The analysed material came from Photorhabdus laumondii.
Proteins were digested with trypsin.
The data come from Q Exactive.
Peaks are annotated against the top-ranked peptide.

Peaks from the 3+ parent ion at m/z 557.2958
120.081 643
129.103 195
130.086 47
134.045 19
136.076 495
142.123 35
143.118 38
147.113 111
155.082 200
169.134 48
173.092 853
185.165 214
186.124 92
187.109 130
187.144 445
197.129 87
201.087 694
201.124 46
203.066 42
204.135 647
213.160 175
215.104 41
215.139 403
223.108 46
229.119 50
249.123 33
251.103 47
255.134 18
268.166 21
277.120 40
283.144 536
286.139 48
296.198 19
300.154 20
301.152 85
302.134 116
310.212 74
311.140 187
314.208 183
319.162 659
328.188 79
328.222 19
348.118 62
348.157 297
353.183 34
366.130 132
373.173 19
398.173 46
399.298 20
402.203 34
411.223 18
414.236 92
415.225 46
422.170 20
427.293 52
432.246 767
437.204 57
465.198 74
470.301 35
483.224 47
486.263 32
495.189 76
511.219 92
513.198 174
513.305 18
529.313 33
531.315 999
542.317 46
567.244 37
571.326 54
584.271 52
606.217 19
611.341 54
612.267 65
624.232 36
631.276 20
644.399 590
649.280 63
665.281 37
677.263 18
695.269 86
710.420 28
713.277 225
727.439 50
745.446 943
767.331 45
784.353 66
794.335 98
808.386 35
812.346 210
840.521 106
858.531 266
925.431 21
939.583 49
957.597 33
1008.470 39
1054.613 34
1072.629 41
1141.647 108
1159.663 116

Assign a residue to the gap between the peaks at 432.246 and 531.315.
The gap amounts to 99.069; the matching residue is valine (V) at residue mass 99.068.

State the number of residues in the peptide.
A total of 15 residues.

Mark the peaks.
y(5) 531.315
y(7) 745.446
a(2) 173.092
y(4) 432.246
b(2) 201.087
y(3) 319.162
y(2) 204.135
F immonium 120.081
y(6) 644.399
int(FY-CO) 283.144
Y immonium 136.076
int(LT-CO) 187.144
int(LT) 215.139
b(3) 348.157
y(8) 858.531
b(6) 713.277
int(VL-CO) 185.165
b(7) 812.346
y(1)-H2O 129.103
int(FY) 311.140
int(VLT) 314.208
int(VL) 213.160
int(FYSD) 513.198
int(YSD) 366.130
y(2)-NH3 187.109
y(3)-NH3 302.134
y(11) 1159.663
y(1) 147.113
y(11)-H2O 1141.647
y(8)-H2O 840.521
b(7)-H2O 794.335
y(4)-H2O 414.236
y(2)-H2O 186.124
b(4) 511.219
int(LT-H2O) 197.129
b(6)-H2O 695.269
y(3)-H2O 301.152
int(DVL) 328.188
int(LTL-H2O) 310.212
int(YSDV) 465.198
a(7) 784.353
int(YSD-H2O) 348.118
y(11)-H2O²⁺ 571.326
int(VLTL) 427.293
y(7)-H2O 727.439
int(ID) 229.119
y(9)-H2O 939.583
int(IDG) 286.139
a(4) 483.224
int(YS) 251.103
y(1)-NH3 130.086
int(SDVL) 415.225
int(ID-CO) 201.124
int(FYS) 398.173
int(YS-CO) 223.108
int(SD) 203.066
y(10) 1072.629
int(DV) 215.104
int(EF) 277.120
b(9)-H2O 1008.470
y(9)-H2O²⁺ 470.301
y(10)-H2O 1054.613
int(EF-CO) 249.123
y(9) 957.597
b(8) 925.431
int(VLT-H2O) 296.198
int(LTL) 328.222
y(5)-H2O 513.305

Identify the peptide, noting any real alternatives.
AEFYSDVLTLVIDGK (99%)